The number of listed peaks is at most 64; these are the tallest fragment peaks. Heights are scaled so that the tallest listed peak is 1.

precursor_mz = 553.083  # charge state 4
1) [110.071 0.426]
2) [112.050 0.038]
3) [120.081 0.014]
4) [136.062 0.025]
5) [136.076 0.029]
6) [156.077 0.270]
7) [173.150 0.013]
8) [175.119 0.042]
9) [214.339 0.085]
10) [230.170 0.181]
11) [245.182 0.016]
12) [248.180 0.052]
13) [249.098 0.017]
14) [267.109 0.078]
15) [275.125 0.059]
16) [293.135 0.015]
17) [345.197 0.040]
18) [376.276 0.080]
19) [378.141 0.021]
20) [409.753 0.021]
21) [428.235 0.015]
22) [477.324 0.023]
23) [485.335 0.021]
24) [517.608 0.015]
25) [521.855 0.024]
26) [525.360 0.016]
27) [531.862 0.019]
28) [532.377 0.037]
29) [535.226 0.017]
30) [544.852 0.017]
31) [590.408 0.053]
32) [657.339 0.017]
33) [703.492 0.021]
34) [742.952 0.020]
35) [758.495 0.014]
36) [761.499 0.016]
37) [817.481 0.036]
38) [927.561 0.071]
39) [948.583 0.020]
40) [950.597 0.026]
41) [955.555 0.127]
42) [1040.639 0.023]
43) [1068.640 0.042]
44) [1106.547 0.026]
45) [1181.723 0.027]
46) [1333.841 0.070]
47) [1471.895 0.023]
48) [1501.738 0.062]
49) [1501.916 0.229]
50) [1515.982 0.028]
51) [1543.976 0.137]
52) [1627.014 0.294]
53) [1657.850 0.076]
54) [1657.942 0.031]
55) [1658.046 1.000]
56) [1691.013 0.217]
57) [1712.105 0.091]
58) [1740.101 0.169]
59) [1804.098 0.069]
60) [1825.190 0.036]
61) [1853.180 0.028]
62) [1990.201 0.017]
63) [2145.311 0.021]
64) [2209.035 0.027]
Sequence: (tmt)-SK(tmt)TSNK(tmt)PLM(ox)IIHH, 75%; else (tmt)-SK(tmt)TSNK(tmt)P(ox)LMIIHH, 25%
Ion assignments for the leading candidate: 110.071 -> immonium H | 1627.014 -> b9-CH4SO | 156.077 -> y1 | 1691.013 -> b9 | 230.170 -> cleaved tag | 1740.101 -> b10-CH4SO | 1543.976 -> b8 | 1333.841 -> b6 | 1804.098 -> b10 | 275.125 -> y2-H2O | 136.076 -> y3(3+) | 1515.982 -> a8 | 1853.180 -> b11-CH4SO | 293.135 -> y2

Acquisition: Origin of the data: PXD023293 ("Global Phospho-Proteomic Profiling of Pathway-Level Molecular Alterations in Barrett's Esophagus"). The sample was sourced from Homo sapiens. Sample conditions: material: esophageal biopsy; multiplexed: Barrett's esophagus, paired adjacent normal and non-Barrett's control biopsies. Digestion protease: trypsin. The data come from Q Exactive HF-X. The software merged each recognised isotope cluster into one peak at charge 1.